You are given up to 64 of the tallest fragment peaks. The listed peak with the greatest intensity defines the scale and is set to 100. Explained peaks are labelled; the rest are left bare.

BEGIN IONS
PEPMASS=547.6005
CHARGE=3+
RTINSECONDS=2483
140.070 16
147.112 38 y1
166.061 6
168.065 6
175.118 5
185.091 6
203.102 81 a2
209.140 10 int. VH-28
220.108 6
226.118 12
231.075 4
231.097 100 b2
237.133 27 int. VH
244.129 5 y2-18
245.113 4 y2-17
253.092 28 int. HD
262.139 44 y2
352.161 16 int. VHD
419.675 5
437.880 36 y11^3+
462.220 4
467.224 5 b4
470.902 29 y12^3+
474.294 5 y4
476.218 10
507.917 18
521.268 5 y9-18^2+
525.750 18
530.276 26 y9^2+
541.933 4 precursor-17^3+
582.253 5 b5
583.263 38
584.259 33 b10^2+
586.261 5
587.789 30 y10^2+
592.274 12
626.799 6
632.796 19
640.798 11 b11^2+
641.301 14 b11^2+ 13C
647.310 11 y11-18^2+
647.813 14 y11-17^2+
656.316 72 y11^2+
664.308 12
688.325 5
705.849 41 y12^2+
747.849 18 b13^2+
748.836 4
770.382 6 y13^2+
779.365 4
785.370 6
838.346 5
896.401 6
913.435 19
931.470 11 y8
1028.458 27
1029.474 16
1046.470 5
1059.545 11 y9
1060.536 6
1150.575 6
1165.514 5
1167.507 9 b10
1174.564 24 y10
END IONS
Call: TEVHDQGERDLVDK (0.98)
Mods: none | Precursor mass error: -0.3 ppm | Matched intensity: 71% | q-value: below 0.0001 | From protein: Methyl-accepting chemotaxis protein (trg, Q6MJZ4) | Organism: Bdellovibrio bacteriovorus | Residues the ladder does not order: G7-D10

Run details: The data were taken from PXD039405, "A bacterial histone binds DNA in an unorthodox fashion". Conditions of this sample: organism: Bdellovibrio bacteriovorus; material: cells; extract: whole cell extract; method: Q Exactive, HCD, 120 min gradient. Protease: trypsin. Method used for fragmentation: HCD.